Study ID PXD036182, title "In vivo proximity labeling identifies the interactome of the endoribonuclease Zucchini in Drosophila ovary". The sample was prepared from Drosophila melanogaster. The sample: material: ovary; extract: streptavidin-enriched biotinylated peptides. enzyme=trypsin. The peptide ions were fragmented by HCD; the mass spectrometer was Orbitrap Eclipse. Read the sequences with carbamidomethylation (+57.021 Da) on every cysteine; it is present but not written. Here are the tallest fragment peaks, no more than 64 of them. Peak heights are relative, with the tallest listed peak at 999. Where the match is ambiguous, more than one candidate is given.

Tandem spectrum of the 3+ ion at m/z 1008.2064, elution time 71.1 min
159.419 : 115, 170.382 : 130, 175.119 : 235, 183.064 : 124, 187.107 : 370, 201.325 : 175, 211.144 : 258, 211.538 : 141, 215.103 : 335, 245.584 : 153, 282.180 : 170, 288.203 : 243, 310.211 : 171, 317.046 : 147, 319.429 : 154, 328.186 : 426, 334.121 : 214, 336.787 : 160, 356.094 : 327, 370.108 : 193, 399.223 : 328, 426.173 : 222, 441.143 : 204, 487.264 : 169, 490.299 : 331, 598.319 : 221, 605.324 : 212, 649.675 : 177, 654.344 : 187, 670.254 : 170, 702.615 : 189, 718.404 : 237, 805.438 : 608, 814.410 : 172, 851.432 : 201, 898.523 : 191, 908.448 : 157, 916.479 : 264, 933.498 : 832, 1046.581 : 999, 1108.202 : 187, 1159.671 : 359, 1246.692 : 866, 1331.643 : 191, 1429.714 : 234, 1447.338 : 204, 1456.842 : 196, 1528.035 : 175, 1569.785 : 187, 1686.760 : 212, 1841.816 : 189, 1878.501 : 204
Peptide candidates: {"DVIAQAQSGTGKTATFSISILQSLDTTLR": "99%"}
Error: -0.3 ppm
Explained intensity: 53%
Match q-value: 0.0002
Species: Drosophila melanogaster
Order not fixed by the main ion series: D1-V2, Q5-A6, Q7-T15, F16-I18
Fragment annotation:
- 1046.58: y9
- 1246.69: y11
- 933.50: y8
- 805.44: y7
- 328.19: b3
- 187.11: a2
- 1159.67: y10
- 215.10: b2
- 490.30: y4
- 399.22: b4
- 916.48: y8-NH3
- 288.20: y2
- 718.40: y6
- 175.12: y1
- 1429.71: b15
- 598.32: b6
- 605.32: y5